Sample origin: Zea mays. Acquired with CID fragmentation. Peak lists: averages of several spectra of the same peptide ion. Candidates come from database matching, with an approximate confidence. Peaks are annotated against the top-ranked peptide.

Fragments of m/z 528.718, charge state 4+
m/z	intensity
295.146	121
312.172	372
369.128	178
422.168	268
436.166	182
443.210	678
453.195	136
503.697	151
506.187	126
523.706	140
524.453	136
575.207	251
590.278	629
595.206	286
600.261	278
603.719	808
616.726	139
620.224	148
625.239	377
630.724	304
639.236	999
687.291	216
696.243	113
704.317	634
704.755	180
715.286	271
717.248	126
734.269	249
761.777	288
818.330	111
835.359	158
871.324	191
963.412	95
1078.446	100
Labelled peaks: 295.146 = y2-NH3 | 312.172 = y2 | 369.128 = b3 | 436.166 = b7^2 | 443.210 = y3 | 506.187 = b4 | 524.453 = parent-NH3^4 | 575.207 = b9^2 | 590.278 = y4 | 595.206 = b10-NH3^2 | 603.719 = b10^2 | 620.224 = b5 | 630.724 = b11-NH3^2 | 639.236 = b11^2 | 687.291 = y5-NH3 | 696.243 = b12-NH3^2 | 704.317 = y5 | 704.755 = b12^2 | 717.248 = b6-NH3 | 734.269 = b6 | 761.777 = b13^2 | 818.330 = y6-NH3 | 835.359 = y6 | 871.324 = b7 | 963.412 = y8 | 1078.446 = y9
Potential peptides:
  C[Carbamidomethyl]AHHNNHYDGAMNFMHR (99%)
Share of listed intensity explained: 81% | Bonds covered: 13 of 16 | Organism: Zea mays | Residues the ladder does not order: C1-H3, H16-R17